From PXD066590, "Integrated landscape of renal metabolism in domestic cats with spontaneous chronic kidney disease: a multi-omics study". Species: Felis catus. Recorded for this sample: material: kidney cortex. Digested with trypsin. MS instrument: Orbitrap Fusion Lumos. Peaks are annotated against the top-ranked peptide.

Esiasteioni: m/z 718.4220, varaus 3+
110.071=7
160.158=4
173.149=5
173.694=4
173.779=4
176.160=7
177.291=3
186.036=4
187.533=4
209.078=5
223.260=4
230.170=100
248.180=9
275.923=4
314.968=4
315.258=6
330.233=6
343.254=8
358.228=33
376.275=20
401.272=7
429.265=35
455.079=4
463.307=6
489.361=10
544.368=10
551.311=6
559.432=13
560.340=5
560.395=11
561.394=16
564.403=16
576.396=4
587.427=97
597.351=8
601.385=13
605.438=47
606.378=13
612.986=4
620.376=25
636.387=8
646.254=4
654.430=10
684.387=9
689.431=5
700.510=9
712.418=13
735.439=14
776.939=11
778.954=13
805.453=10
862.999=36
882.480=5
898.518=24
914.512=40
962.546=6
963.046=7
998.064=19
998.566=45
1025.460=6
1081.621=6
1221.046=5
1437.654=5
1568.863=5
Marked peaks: y1 +K(+229.16) (376.275) | y3 +PA (544.368) | y4 +G (601.385) | y7 +PSE (914.512) | y8 2+ +K(+229.16) (636.387) | y10 2+ +PT (735.439) | y11 2+ +S (778.954) | y13 2+ +PA (862.999) | y14 2+ +A (898.518) | b1 +(+229.16)-Q (358.228) | b2 +A (429.265) | b4 +PA (597.351) | b5 +S (684.387) | b7 +PT (882.480) | b8 2+ +K(+229.16) (620.376) | b10 2+ +PS (712.418) | b11 2+ +E (776.939) | b12 2+ +G (805.453) | a1 (330.233) | a2 (401.272) | whole tag (230.170)
Plausible peptides:
* (+229.16)-QAPASPTK(+229.16)PSEGPAK(+229.16)	99%
Modifications: a TMT 6/10/11-plex tag on the N-terminus, a TMT 6/10/11-plex tag on K8 and a TMT 6/10/11-plex tag on K15 | Molecular formula: C87[13C]12H164N21[15N]3O28 | Error: -0.9 ppm | Intensity explained: 49% | Bond coverage: 10 of 14 | Protein match: WH2 domain-containing protein (LMOD1, A0ABI7W838) | Organism: Felis catus | Stretches of unproven order: P3-A4, P6-T7, P9-S10, P13-A14